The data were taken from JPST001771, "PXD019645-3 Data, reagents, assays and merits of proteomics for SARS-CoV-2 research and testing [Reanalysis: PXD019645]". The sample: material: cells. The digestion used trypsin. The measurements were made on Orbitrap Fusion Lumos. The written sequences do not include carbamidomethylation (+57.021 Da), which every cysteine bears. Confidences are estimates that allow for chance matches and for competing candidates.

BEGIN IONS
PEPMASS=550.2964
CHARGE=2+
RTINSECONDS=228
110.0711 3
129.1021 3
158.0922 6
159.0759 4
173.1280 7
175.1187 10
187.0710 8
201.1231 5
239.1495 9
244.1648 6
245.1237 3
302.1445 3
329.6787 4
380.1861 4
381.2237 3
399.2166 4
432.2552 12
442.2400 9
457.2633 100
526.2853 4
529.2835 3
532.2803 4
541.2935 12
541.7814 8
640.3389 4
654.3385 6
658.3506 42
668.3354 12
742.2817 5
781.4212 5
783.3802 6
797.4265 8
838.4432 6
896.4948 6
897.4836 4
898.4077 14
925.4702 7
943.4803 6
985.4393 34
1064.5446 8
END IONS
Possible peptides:
* GEVRPELGSR, 0.99
Modifications: none | Calculated mass: 1098.5782 Da | Bonds covered: 6 of 9 | Order taken from the database: G1-E2, V3-R4, P5-E6
Annotation: 457.2633: y8++, 658.3506: y6, 541.2935: p-H2O++, 432.2552: y4, 668.3354: b6, 175.1187: y1, 442.2400: b4, 797.4265: y7-NH3, 541.7814: p-NH3++, 187.0710: b2, 925.4702: b9, 838.4432: b8, 158.0922: y1-NH3, 896.4948: y8-NH3, 781.4212: b7, 329.6787: y6++, 640.3389: y6-H2O, 399.2166: y7-NH3++, 159.0759: a2, 302.1445: y3-NH3, 245.1237: y2-NH3